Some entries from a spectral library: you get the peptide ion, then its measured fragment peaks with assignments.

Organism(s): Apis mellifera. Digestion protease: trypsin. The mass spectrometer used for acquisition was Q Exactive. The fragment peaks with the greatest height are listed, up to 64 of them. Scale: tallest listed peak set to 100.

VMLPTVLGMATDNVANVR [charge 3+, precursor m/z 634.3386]
111.04	4	?
120.08	24	?
129.10	4	?
133.09	34	?
136.08	4	?
147.11	4	?
155.12	52	?
171.11	11	LG internal
175.12	28	y1
177.11	9	?
181.10	29	?
183.15	17	LP-CO internal
185.17	10	?
186.09	4	AN internal
186.12	4	?
199.11	14	?
203.12	66	a2
211.14	12	LP internal
217.14	3	?
231.12	63	b2
235.11	9	?
270.18	4	VLG internal
274.19	11	y2
280.16	26	PTV-H2O internal
294.18	3	LPT-H2O internal
298.18	27	PTV internal
312.19	4	LPT internal
317.17	4	?
331.13	3	TDN internal
344.20	4	b3
383.26	10	?
388.23	16	y3
411.26	13	LPTV internal
450.27	13	?
459.27	100	y4
511.35	5	?
523.32	5	?
558.34	25	y5
641.37	12	b6
655.36	6	y6-NH3
672.38	81	y6
706.38	5	?
770.39	3	?
781.40	5	?
787.40	66	y7
793.42	54	?
811.46	4	?
870.43	4	?
871.42	5	y8-NH3
888.45	84	y8
906.50	15	?
941.47	22	y9-H2O
959.49	68	y9
1003.54	16	?
1054.51	19	?
1073.51	4	?
1090.52	7	y10
1113.52	4	?
1129.54	16	y11-H2O
1130.52	19	y11-NH3
1131.51	4	?
1147.55	65	y11
1242.61	8	?
1260.63	22	y12
Estimated confidence: 99%

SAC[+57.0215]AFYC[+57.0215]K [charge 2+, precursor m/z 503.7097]
110.07	6	?
120.08	12	Imm-F
129.10	36	y1-H2O
130.09	14	y1-NH3
133.04	29	Imm-C(cam)
136.08	20	Imm-Y
147.11	21	y1
149.05	34	?
159.08	21	b2
159.11	6	?
167.06	14	?
173.09	6	?
173.13	5	?
175.12	27	?
181.10	6	?
187.07	10	?
187.14	14	?
189.09	6	?
197.13	5	?
199.18	5	?
200.49	15	?
204.08	9	?
213.09	5	?
215.14	10	?
217.08	8	?
221.08	8	?
226.12	5	?
232.07	9	?
235.11	10	?
239.09	10	?
240.13	6	?
243.13	4	?
244.09	7	?
244.17	6	?
258.14	8	?
261.15	40	?
276.17	12	?
281.05	34	?
289.13	7	y2-H2O
299.06	100	?
307.14	36	y2
319.11	5	b3
324.10	8	?
326.96	4	?
344.98	32	?
359.03	18	?
379.14	19	C[+57.0215]AF internal
415.04	23	?
455.19	6	?
457.25	5	?
470.21	22	y3
485.27	6	?
534.23	10	?
574.33	10	?
575.33	15	?
617.28	16	y4
658.37	6	?
674.39	9	?
688.31	18	y5
779.35	8	?
804.40	5	?
818.46	10	?
848.34	7	y6
1004.56	39	?
Estimated confidence: 99%

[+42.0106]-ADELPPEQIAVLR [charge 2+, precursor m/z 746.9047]
110.07	4	?
114.05	1	b1
120.08	2	?
129.10	5	?
136.08	7	?
175.12	6	y1
183.15	1	LP-CO internal
185.13	1	IA internal
187.11	1	?
197.13	1	?
199.11	1	?
211.14	1	LP internal
215.14	1	?
217.08	1	DE-CO internal
226.12	1	?
229.08	12	b2
245.08	18	DE internal
256.17	1	?
267.12	2	?
358.12	10	b3
452.22	1	PPEQ internal
455.24	1	?
485.31	1	?
699.45	5	y6
708.03	2	?
729.37	1	?
735.41	2	?
828.48	2	y7
925.55	20	y8
926.54	4	?
1005.55	1	y9-NH3
1022.60	100	y9
1116.54	1	?
Estimated confidence: 99%